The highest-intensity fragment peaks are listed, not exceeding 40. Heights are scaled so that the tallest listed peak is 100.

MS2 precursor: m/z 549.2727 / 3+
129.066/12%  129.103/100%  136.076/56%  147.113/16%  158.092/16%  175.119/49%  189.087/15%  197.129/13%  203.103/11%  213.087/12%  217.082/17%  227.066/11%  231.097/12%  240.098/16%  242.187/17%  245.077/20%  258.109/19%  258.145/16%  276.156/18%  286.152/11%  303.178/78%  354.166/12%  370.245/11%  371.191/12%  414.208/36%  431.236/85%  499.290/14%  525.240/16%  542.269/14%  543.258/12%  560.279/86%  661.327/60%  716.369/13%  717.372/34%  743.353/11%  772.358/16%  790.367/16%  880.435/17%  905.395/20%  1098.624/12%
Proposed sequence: LKQELEDETEQGAR (almost certain)
Modifications: none | Calculated mass: 1644.7955 Da | Bonds covered: 10 of 13 | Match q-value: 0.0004 | Species: Spodoptera frugiperda | Precursor neutral mass: 1644.796 Da
Explained peaks: 129.066: GA internal | 158.092: y1-NH3 | 175.119: y1 | 203.103: ET-CO internal | 213.087: ET-H2O internal | 217.082: ED-CO internal | 227.066: ED-H2O internal | 231.097: ET internal | 240.098: QE-H2O internal | 242.187: b2 | 245.077: ED internal | 258.109: QE internal | 286.152: y3-NH3 | 303.178: y3 | 370.245: b3 | 371.191: QEL internal | 414.208: y4-NH3 | 431.236: y4 | 499.290: b4 | 542.269: y5-H2O | 543.258: y5-NH3 | 560.279: y5 | 661.327: y6 | 772.358: y7-H2O | 790.367: y7 | 905.395: y8

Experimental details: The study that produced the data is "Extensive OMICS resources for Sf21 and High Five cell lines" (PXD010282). Species in the dataset: Spodoptera frugiperda and Trichoplusia ni. Experimental condition: strain: Sf21; material: cells; extract: tryptic peptides, high pH reversed-phase prefractionated; method: MaxQuant Andromeda peak list, HCD FTMS. The proteins were cleaved with trypsin. Charge deconvolution was applied to those fragments whose charge was readable.